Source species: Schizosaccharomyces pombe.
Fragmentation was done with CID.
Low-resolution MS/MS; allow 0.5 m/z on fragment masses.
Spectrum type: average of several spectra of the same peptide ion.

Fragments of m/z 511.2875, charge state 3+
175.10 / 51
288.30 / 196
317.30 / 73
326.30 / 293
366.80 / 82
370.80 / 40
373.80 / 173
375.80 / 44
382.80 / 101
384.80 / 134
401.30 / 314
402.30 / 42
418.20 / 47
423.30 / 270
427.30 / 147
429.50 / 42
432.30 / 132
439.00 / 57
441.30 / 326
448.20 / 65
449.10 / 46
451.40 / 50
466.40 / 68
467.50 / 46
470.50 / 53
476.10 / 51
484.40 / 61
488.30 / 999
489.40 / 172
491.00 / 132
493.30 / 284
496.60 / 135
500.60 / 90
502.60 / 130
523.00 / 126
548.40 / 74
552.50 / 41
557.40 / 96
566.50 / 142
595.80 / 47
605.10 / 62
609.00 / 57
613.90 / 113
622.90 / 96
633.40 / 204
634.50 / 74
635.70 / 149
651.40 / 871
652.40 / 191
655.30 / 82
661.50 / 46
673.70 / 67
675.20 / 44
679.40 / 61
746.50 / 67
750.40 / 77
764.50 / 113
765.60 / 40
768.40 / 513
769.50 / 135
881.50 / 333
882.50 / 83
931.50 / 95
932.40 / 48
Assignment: ISHISTELYSLLR, high
Monoisotopic mass: 1530.8406 Da | Matched intensity: 72% | Cleavages seen: 7 of 12 | Protein: Vigilin 1 (vgl1, O59810) | Position in protein: 343-355 | Organism: Schizosaccharomyces pombe
Peak identities: 488.30 (y4); 651.40 (y5); 768.40 (b7); 881.50 (b8); 441.30 (b8 2+); 401.30 (y3); 326.30 (y5 2+); 423.30 (a4); 633.40 (y5-H2O); 288.30 (y2); 652.40 (y5 isotope); 373.80 (y6-H2O 2+); 489.40 (y4 isotope); 566.50 (b10 2+); 769.50 (b7 isotope); 384.80 (b7 2+); 432.30 (b8-H2O 2+); 523.00 (b9 2+); 613.90 (b11-H2O 2+); 764.50 (y6); 382.80 (y6 2+); 557.40 (b10-H2O 2+); 622.90 (b11 2+); 882.50 (b8 isotope); 750.40 (b7-H2O); 634.50 (y5-H2O isotope); 746.50 (y6-H2O); 679.40 (b12 2+); 175.10 (y1); 451.40 (b4); 402.30 (y3 isotope); 765.60 (y6 isotope)